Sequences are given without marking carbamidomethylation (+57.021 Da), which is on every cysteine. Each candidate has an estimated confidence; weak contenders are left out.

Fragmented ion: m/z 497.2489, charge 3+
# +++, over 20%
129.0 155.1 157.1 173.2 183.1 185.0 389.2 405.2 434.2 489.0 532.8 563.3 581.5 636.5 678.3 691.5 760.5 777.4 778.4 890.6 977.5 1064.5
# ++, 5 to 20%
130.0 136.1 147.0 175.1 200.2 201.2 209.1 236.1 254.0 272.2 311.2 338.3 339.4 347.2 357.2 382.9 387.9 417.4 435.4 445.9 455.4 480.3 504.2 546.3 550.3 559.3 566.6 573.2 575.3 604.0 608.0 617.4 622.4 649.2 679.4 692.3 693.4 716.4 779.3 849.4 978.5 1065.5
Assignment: EAQPSSIVDEMRK
Confidence: 0.99
Close rivals: none in contention
Chemical formula: C61H104N18O23S
Calculated monoisotopic mass: 1488.7242 Da
Error: +0.4 ppm
Backbone bonds with an ion: 9 of 12
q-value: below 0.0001
Source protein: Eukaryotic translation initiation factor 6-2 (EIF6-2, Q9M060)
Residues: 226-238
Species: Arabidopsis thaliana
Precursor neutral mass: 1488.725 Da
Residues the ladder does not order: E1-Q3, M11-R12
Peak assignments:
777.4	y6
1064.5	y9
678.3	y5
977.5	y8
581.5	y10++
563.3	y4
636.5	y11-H2O++
778.4	y6 13C
389.2	y6++
183.1	b2-H2O
532.8	y9++
434.2	y3
890.6	y7
173.2	a2
679.4	y5 13C
1065.5	y9 13C
445.9	y7++
147.0	y1
357.2	b7++
978.5	y8 13C

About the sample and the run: Source species: Arabidopsis thaliana. Recorded for this sample: treatment: CLE45 peptide; material: roots; dose: 20 nM; time: 3 h treatment; extract: anti-GFP immunoprecipitate, gel lane 15-250 kDa. Proteins were digested with trypsin. Run on Orbitrap Fusion. Fragments were measured at unit resolution, so match them within 0.5 m/z.